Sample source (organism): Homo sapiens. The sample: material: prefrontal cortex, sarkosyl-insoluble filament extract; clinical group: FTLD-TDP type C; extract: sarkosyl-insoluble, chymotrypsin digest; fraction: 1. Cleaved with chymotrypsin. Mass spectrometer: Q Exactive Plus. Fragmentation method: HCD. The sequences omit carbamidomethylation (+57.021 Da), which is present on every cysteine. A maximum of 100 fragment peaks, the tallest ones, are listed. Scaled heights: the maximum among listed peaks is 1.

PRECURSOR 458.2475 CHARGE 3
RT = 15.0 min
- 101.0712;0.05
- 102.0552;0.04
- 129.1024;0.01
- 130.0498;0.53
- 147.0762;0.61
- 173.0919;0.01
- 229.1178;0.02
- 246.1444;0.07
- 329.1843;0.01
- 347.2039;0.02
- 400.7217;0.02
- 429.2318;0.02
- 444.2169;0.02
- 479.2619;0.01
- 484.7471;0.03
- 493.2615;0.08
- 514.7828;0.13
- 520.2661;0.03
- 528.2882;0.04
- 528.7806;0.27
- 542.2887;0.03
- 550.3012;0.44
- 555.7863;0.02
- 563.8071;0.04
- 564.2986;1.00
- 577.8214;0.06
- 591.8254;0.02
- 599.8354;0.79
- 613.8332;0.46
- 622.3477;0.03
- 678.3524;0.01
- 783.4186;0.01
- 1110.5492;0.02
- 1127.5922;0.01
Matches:
#1 TARDVTRGQAAVQ, 99%
Modifications: none | Formula: C55H97N21O20 | Precursor error: -0.9 ppm | Share of listed intensity explained: 66% | Bond coverage: 8 of 12 | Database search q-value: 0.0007 | Source protein: Carbonyl reductase [NADPH] 1 (CBR1, P16152) | Residues: 36-48 | Protein's organism: Homo sapiens | Measured neutral mass: 1371.721 Da | Cleavage: one end was not made by the enzyme | Stretches of unproven order: T1-A2, R3-D4, V5-R7
Annotated peaks: 147.08 [y(1)], 246.14 [y(2)], 173.09 [b(2)], 444.22 [b(4)], 400.72 [b(7)^2+], 429.23 [b(8)^2+], 493.26 [b(9)^2+], 528.78 [b(10)^2+], 1127.59 [b(11)], 564.30 [b(11)^2+], 613.83 [b(12)^2+], 130.05 [y(1)-NH3], 229.12 [y(2)-NH3], 591.83 [y(11)-H2O^2+], 484.75 [b(9)-NH3^2+], 520.27 [b(10)-NH3^2+], 555.79 [b(11)-NH3^2+], 101.07 [imm(Q)]